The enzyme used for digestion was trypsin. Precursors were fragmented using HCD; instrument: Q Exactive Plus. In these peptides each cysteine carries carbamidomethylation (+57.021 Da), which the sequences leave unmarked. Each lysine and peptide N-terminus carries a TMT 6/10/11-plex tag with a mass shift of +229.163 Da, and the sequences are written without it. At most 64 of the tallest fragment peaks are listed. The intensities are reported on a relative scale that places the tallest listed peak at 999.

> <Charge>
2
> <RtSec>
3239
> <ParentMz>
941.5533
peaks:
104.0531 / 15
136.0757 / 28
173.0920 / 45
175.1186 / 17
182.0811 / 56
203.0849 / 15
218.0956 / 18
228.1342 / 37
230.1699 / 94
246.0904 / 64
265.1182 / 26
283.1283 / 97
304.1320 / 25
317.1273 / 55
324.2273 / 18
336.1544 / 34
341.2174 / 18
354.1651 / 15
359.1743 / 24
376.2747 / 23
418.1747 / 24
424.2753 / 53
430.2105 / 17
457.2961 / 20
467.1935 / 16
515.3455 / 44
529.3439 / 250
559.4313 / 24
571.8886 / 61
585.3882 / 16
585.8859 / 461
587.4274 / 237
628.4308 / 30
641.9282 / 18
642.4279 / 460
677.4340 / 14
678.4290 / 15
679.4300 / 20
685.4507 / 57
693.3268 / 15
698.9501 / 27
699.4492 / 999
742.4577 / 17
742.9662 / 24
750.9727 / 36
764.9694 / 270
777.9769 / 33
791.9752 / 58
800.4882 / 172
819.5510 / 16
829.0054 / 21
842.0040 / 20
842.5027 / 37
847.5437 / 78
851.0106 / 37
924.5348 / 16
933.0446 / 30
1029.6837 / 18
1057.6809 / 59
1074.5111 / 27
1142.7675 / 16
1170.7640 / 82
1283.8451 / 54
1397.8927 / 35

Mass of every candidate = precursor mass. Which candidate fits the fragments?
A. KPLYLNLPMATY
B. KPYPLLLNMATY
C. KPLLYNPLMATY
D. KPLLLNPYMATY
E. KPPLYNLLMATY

Option B: KPYPLLLNMATY.

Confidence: 0.99
Assigned peaks: y1+ = 182.08 | y2+ = 283.13 | y3+ = 354.17 | b1+ = 587.43 | b3+ = 847.54 | b5+ = 1057.68 | b6+ = 1170.76 | b6++ = 585.89 | b7+ = 1283.85 | b7++ = 642.43 | b8+ = 1397.89 | b8++ = 699.45 | b9++ = 764.97 | b10++ = 800.49 | b11++ = 851.01 | y2-H2O+ = 265.12 | y3-H2O+ = 336.15 | y4-H2O+ = 467.19 | b10-NH3++ = 791.98 | b11-H2O++ = 842.00 | b11-NH3++ = 842.50 | a1+ = 559.43 | a3+ = 819.55 | a5+ = 1029.68 | a6+ = 1142.77 | AT internal = 173.09 | MA internal = 203.08 | NM-CO internal = 218.10 | LN internal = 228.13 | NM internal = 246.09 | MAT internal = 304.13 | NMA internal = 317.13 | PLL internal = 324.23 | LLN internal = 341.22 | LNM internal = 359.17 | NMAT internal = 418.17 | LNMA internal = 430.21 | imm(M) = 104.05 | imm(Y) = 136.08 | whole tag = 230.17